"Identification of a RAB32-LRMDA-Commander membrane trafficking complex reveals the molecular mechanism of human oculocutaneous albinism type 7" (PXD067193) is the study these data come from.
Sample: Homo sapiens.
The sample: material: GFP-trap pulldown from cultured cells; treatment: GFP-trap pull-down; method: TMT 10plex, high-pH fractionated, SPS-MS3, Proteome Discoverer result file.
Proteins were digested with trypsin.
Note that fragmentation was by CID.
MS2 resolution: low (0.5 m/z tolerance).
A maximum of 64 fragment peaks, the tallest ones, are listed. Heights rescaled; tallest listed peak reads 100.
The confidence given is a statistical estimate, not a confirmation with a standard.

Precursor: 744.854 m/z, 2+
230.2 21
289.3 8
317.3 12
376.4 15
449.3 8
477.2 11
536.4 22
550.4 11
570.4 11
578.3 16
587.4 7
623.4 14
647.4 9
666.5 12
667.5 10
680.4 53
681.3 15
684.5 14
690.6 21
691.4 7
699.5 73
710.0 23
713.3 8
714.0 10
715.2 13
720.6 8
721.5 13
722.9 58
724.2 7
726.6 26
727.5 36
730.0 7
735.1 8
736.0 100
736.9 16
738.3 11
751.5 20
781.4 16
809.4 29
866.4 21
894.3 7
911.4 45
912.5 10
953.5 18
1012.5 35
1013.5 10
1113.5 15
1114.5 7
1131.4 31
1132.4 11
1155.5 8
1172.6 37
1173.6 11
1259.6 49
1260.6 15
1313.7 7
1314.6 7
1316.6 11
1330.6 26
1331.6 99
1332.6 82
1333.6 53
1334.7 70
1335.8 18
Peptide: (+229.16)-SC(+57.02)TC(+57.02)AGSC(+57.02)K(+229.16)
Match probability: 0.99
Mods: a TMT 6/10/11-plex tag on the N-terminus, carbamidomethylation on C2, carbamidomethylation on C4, carbamidomethylation on C8 and a TMT 6/10/11-plex tag on K9 | Elemental formula: C52[13C]8H103N15[15N]2O20S3 | Matched intensity: 39% | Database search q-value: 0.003 | Precursor neutral mass: 1487.693 Da | Peptide ends: one end was not made by the enzyme | Order not shown by the fragments: none
Peak assignments: 536.4 [y2+]; 623.4 [y3+]; 680.4 [y4+]; 751.5 [y5+]; 911.4 [y6+]; 1012.5 [y7+]; 1172.6 [y8+]; 317.3 [b1+]; 477.2 [b2+]; 578.3 [b3+]; 738.3 [b4+]; 809.4 [b5+]; 866.4 [b6+]; 953.5 [b7+]; 1113.5 [b8+]; 1155.5 [y8-NH3+]; 289.3 [a1+]; 449.3 [a2+]; 550.4 [a3+]; 781.4 [a5+]; 376.4 [y1+ or y5++]; 736.0 [precursor-H2O++]; 681.3 [y4+ M+1]; 912.5 [y6+ M+1]; 1013.5 [y7+ M+1]; 1114.5 [b8+ M+1]; 1173.6 [y8+ M+1]